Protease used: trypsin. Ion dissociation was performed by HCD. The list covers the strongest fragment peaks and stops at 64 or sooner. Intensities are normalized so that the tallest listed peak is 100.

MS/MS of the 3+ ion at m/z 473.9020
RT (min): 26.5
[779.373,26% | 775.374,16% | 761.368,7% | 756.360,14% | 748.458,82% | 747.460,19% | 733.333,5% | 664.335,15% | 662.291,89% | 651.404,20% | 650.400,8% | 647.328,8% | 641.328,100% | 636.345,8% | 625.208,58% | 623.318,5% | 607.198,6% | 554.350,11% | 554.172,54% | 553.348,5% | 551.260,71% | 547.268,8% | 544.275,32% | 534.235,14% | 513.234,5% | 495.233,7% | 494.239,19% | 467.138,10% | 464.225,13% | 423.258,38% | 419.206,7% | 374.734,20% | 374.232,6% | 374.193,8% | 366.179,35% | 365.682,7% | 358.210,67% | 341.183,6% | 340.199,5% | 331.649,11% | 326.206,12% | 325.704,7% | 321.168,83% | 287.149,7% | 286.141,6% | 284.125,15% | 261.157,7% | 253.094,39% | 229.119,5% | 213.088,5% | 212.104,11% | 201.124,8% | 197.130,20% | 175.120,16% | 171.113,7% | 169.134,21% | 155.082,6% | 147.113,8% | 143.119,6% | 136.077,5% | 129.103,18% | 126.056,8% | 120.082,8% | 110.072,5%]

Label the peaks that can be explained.
y1 147.113; y2 261.157; y3 358.210; y5 544.275; y6 641.328; y6^2 321.168; y7 756.360; b2 253.094; b3 366.179; b4 494.239; b5 551.260; b7 779.373; y1-H2O 129.103; y3-H2O 340.199; y3-NH3 341.183; y6-H2O 623.318; b5-NH3 534.235; b7-H2O 761.368; int. GL-CO 143.119; int. PG 155.082; int. GL 171.113; int. LD-CO 201.124; int. PN 212.104; int. DP 213.088; int. LD 229.119; int. PGE 284.125; int. GLD 286.141; imm. H 110.072

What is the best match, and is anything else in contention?
#1 DHLQGLDPGEPNK, very high, 99%

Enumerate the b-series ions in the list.
b2, b3, b4, b5 and b7.

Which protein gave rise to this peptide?
G patch domain-containing protein 8 (GPATCH8, Q9UKJ3), residues 601 to 613.

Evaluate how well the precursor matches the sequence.
The computed m/z is 473.9003; the error is therefore +3.6 ppm.